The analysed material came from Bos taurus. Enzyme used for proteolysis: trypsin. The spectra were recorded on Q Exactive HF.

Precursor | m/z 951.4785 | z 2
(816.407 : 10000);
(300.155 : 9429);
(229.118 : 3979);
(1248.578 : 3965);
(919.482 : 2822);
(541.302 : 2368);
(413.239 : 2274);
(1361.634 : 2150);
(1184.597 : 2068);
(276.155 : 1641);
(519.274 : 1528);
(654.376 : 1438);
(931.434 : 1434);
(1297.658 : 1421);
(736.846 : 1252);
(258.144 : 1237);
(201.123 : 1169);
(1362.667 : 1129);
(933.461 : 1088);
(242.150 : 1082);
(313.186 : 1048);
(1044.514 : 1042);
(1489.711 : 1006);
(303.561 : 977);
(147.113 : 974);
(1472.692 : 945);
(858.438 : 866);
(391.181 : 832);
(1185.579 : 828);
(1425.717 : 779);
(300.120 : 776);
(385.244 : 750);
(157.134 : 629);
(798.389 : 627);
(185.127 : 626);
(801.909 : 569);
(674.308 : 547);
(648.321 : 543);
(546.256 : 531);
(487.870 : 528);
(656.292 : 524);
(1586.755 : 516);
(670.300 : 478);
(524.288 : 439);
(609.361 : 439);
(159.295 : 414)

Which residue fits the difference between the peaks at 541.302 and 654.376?
Spacing 113.074 -> leucine or isoleucine (L/I), residue mass 113.084.

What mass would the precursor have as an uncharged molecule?
It comes to 1900.942 Da, via (m/z − 1.00728) × 2.

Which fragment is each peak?
147.113: y_1+; 157.134: int(LA-CO); 185.127: int(LA); 201.123: a_2+; 229.118: b_2+; 242.150: int(IQ); 258.144: y_2-H2O+; 276.155: y_2+; 300.155: b_3+; 313.186: int(AIQ); 385.244: a_4+; 391.181: y_3+; 413.239: b_4+; 519.274: y_4+; 541.302: b_5+; 648.321: y_5+; 654.376: b_6+; 670.300: int(PAEKDE); 736.846: y_13-NH3++; 798.389: y_7-H2O+; 801.909: y_14++; 816.407: y_7+; 858.438: b_8+; 919.482: precursor-CH4SO++; 931.434: y_8+; 1044.514: y_9+; 1248.578: y_11+; 1297.658: y_12-CH4SO+; 1425.717: y_13-CH4SO+; 1472.692: y_13-NH3+; 1489.711: y_13+

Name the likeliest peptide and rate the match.
DLAIQLGM[Oxidation]LDPAEKDEK
Assignment confidence: 0.99

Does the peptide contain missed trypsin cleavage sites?
The number of missed sites is 1: after K14.